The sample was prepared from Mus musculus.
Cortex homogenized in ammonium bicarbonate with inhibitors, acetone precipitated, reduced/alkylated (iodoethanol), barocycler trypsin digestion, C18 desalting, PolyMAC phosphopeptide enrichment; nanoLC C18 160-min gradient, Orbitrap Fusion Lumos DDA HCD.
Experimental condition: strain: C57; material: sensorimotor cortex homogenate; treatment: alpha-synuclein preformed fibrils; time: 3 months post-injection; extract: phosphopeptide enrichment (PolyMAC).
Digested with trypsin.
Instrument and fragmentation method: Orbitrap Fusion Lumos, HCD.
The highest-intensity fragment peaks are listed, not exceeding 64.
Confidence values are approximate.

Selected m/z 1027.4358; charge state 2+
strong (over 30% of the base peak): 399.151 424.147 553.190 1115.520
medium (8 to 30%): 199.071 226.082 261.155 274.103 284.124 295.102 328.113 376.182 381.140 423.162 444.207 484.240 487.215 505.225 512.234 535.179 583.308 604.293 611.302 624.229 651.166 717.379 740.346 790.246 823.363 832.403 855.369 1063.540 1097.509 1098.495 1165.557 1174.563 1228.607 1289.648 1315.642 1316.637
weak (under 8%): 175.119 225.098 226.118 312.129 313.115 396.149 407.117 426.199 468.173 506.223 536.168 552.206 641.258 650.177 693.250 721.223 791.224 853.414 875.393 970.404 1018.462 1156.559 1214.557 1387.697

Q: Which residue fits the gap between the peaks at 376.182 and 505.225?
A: gap=129.043; residue=glutamate (E); residue mass=129.043

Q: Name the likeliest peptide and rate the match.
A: QNS(ph)EEASLPGEDIVEDNK, high, 99%

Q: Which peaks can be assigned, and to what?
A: 1115.52 is y10; 399.15 is int PGED; 505.23 is y4; 604.29 is y5; 512.23 is int PGEDI; 261.16 is y2; 1098.50 is y10-NH3; 651.17 is b5-NH3; 376.18 is y3; 284.12 is int PGE; 717.38 is y6; 611.30 is int PGEDIV; 832.40 is y7; 1228.61 is y11; 487.22 is y4-H2O; 1316.64 is y12 M+1; 1315.64 is y12; 1097.51 is y10-H2O; 226.08 is b2-NH3; 650.18 is b5-H2O; 1018.46 is y9; 721.22 is b6-H2O; 225.10 is b2-H2O; 312.13 is b3-H3PO4; 641.26 is b6-H3PO4

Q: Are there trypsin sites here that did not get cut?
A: No missed sites.

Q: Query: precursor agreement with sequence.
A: We calculate m/z 1027.4335, so the error is +2.2 ppm.

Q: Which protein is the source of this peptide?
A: Potassium voltage-gated channel subfamily KQT member 2 (Kcnq2, Q9Z351), residues 477 to 494.